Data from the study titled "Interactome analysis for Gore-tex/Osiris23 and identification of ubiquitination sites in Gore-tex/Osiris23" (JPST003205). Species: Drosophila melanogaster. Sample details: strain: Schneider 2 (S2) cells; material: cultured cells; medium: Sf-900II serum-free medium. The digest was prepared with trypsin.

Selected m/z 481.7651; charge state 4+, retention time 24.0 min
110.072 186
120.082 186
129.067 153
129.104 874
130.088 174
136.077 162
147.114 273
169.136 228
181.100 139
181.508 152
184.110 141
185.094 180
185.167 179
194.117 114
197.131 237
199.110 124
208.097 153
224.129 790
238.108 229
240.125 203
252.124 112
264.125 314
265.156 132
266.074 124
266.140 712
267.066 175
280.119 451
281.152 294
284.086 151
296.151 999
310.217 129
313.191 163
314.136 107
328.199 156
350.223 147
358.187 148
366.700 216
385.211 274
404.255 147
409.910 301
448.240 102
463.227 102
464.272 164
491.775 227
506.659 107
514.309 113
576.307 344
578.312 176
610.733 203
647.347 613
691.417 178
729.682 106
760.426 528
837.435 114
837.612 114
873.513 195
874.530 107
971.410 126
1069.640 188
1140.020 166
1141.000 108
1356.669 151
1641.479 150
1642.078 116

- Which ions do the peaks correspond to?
  129.104 y1-H2O, 647.347 y6, 760.426 y7, 576.307 y5, 147.114 y1, 873.513 y8, 1069.640 y10, 691.417 y13²⁺, 130.088 y1-NH3, 129.067 b2, 404.255 y3, 194.117 y3-NH3²⁺

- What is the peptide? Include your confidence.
  GATPTDPSKPVLLAGDKEK
P(correct): 99%

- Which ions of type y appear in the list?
  y1, y3, y5, y6, y7, y8, y10 and y13.

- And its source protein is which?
  FI03684p (CG10512-RA, B5RIN9), residues 448 to 466; number of other genes with the same peptide: 2.